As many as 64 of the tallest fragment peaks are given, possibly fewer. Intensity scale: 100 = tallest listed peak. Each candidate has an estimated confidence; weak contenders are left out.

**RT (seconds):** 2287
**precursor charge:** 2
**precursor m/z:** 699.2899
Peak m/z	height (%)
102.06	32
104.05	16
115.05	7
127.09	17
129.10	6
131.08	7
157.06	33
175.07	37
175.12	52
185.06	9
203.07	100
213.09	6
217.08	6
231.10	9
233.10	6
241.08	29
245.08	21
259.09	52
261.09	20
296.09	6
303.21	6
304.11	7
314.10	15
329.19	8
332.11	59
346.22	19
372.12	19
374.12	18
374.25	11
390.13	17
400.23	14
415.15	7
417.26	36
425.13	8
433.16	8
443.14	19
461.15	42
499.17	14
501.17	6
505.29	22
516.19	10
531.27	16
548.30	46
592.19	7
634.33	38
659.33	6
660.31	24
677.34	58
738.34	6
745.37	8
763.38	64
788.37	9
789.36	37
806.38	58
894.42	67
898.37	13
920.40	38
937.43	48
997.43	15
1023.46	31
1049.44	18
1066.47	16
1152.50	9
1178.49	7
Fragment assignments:
175.12 y1 +R
346.22 y2 +K(carb)
417.26 y3 +A
548.30 y4 +M
677.34 y5 +E
806.38 y6 +E
937.43 y7 +M
1066.47 y8 +E
203.07 b2 +SD
332.11 b3 +E
461.15 b4 +E
592.19 b5 +M
329.19 y2-NH3
400.23 y3-NH3
531.27 y4-NH3
659.33 y5-H2O
660.31 y5-NH3
788.37 y6-H2O
789.36 y6-NH3
920.40 y7-NH3
1049.44 y8-NH3
1178.49 y9-NH3
185.06 b2-H2O
314.10 b3-H2O
443.14 b4-H2O
175.07 a2
304.11 a3
433.16 a4
217.08 internal-DE-CO
231.10 internal-EE-CO
233.10 internal-EM-CO
241.08 internal-EE-H2O
245.08 internal-DE
259.09 internal-EE
261.09 internal-EM
372.12 internal-EEM-H2O
374.12 internal-DEE
390.13 internal-EEM
102.06 imm E
104.05 imm M
Proposed peptide: SDEEMEEMAK(carb)R (prob. 90%)
Molecular formula: C53H88N16O24S2
Mass error: +3.8 ppm
Bond coverage: 9 of 10
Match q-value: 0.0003
Neutral mass: 1396.565 Da

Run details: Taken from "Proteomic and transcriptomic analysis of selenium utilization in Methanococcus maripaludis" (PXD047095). The sample material stems from Methanococcus maripaludis. The sample: strain: JJ (DSM 2067); genome: CP026606; material: cells; medium: McSe medium. Protease for the digest: trypsin. Mass spectrometer: Q Exactive. Fragmentation method: HCD.